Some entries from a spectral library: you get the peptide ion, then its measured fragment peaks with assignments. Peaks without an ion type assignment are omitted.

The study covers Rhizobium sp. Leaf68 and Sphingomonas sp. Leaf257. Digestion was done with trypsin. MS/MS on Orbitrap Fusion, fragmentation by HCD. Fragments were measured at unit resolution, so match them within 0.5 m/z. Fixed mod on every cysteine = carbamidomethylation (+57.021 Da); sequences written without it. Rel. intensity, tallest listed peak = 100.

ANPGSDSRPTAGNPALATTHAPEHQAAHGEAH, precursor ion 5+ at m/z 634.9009
156.09/79 y1
169.11/71 b2-NH3
186.12/82 b2
227.16/37 y2
413.24/37 y4
550.27/28 y5
592.37/94 y11++
628.03/78 y12++
649.54/79 y19+++
692.35/38 y7
696.58/89 y13++
747.21/100 y14++
797.57/71 y15++
833.11/83 y16++
889.61/84 y17++
973.65/27 y19++
Chance of being right: 99%